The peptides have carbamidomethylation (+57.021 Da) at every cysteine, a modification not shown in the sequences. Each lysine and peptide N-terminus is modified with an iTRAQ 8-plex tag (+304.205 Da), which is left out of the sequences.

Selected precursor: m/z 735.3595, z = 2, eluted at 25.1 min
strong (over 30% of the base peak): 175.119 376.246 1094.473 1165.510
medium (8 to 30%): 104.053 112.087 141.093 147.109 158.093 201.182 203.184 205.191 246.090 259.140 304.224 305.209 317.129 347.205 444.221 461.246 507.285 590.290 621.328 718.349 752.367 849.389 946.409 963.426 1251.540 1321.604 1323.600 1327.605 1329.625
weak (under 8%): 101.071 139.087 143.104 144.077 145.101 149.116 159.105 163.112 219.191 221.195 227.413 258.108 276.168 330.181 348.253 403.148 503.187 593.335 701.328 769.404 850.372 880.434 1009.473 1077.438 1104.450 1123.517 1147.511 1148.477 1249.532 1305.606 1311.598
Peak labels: 175.119 -> y1, 276.168 -> y2, 347.205 -> y3, 461.246 -> y4, 590.290 -> y5, 718.349 -> y6, 849.389 -> y7, 963.426 -> y8, 1094.473 -> y9, 376.246 -> b1, 507.285 -> b2, 621.328 -> b3, 752.367 -> b4, 880.434 -> b5, 1009.473 -> b6, 1123.517 -> b7, 158.093 -> y1-NH3, 259.140 -> y2-NH3, 330.181 -> y3-NH3, 444.221 -> y4-NH3, 701.328 -> y6-NH3, 946.409 -> y8-NH3, 1077.438 -> y9-NH3, 348.253 -> a1, 593.335 -> a3, 246.090 -> int MN, 258.108 -> int QE, 101.071 -> imm(Q), 104.053 -> imm(M), 112.087 -> imm(R-NH3)
Proposed sequence: AMNMQENATR (prob. 99%)
Theoretical neutral mass: 1468.7069 Da | Error: -1.7 ppm | Share of listed intensity explained: 51% | Protein: ATP-binding cassette sub-family B member 6 (ABCB6, A0A452EPI7) | Protein positions: 448-457 | Organism: Capra hircus | Measured neutral mass: 1468.704 Da

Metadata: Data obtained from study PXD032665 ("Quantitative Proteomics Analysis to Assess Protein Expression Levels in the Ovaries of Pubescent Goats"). Organism: Capra hircus. Conditions of this sample: strain: Anhui white goat; material: ovary; itraq mix: prepubertal and pubertal ovaries. Proteolytic enzyme: trypsin. Acquired on Q Exactive HF.